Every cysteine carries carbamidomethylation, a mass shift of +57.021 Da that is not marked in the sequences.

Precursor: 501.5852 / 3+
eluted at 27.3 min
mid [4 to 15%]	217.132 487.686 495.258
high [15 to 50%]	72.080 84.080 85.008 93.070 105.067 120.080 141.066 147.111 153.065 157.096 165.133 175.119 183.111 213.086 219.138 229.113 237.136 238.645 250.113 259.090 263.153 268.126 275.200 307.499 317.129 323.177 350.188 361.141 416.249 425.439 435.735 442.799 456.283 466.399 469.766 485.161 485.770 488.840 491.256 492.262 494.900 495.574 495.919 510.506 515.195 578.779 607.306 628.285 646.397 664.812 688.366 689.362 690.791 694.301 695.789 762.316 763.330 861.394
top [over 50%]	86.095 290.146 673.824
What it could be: {"(fo)-KEEVKVEVEDDR": 0.90}
Molecular formula: C62H103N17O26
Monoisotopic mass: 1501.7260 Da
Precursor mass error: +5.2 ppm
Explained intensity: 27%
Neutral mass: 1501.734 Da
Order not shown by the fragments: E2-V4, V8-D10
Interpreted peaks: 72.080 (imm V); 84.080 (imm K-NH3); 157.096 (b1); 175.119 (y1); 268.126 (b2-H2O); 290.146 (y2); 435.735 (b7^2+); 456.283 (int EVKV); 495.258 (y8^2+); 495.574 (parent-H2O^3+); 607.306 (b10^2+); 664.812 (b11^2+); 673.824 (y11^2+); 762.316 (y6); 861.394 (y7)

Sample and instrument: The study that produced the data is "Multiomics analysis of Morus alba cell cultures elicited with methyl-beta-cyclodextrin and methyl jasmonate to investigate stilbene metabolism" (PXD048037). Sample source (organism): Morus alba. Proteins were digested with trypsin. Instrument used: 6550 iFunnel Q-TOF LC/MS. Fragmentation used: CID.